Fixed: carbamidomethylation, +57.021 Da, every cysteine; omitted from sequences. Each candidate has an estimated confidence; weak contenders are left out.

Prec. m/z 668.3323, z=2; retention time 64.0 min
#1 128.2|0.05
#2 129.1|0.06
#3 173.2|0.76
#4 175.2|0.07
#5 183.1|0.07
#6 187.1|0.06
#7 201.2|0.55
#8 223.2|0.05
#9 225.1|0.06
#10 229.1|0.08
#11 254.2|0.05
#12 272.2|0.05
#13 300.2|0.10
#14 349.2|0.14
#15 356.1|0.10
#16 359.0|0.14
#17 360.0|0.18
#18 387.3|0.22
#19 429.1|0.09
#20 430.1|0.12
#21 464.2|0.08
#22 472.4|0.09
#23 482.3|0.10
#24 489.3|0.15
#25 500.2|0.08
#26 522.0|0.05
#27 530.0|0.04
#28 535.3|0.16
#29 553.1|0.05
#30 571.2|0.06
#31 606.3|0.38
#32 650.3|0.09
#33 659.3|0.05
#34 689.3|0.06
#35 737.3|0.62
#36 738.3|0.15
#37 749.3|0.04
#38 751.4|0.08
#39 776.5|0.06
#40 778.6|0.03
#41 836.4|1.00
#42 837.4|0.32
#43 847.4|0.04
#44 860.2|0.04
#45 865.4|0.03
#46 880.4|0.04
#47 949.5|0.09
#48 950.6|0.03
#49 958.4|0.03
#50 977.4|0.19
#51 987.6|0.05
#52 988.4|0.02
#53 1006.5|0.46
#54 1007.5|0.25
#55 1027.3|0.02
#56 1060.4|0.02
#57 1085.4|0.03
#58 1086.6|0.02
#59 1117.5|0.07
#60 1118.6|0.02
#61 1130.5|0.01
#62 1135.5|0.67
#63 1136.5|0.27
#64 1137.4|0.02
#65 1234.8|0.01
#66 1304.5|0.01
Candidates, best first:
1. TVEGIVMAADSSR (very strong)
Elemental formula: C54H94N16O21S | Calculated monoisotopic mass: 1334.6500 Da | Error: +0.0 ppm | Explained intensity: 73% | Cleavages seen: 10 of 12 | From protein: Sarcalumenin (srl, A0AUR2) | Taxon: Danio rerio | Order not shown by the fragments: T1-V2
Explained peaks: 175.2 y1, 349.2 y3, 464.2 y4, 535.3 y5, 606.3 y6, 737.3 y7, 836.4 y8, 949.5 y9, 1006.5 y10, 1135.5 y11, 201.2 b2, 387.3 b4, 500.2 b5, 987.6 b10, 1117.5 y11-H2O, 183.1 b2-H2O, 482.3 b5-H2O, 173.2 a2, 472.4 a5, 659.3 precursor-H2O(2+), 738.3 y7 isotope, 837.4 y8 isotope, 950.6 y9 isotope, 1007.5 y10 isotope, 1136.5 y11 isotope

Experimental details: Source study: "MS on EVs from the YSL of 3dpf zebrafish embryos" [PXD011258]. Derived from Danio rerio. Experimental condition: material: extracellular vesicles. Peptides were generated by digestion with trypsin. The peptide ions were fragmented by HCD; the mass spectrometer was LTQ Orbitrap. MS2 resolution: low (0.5 m/z tolerance).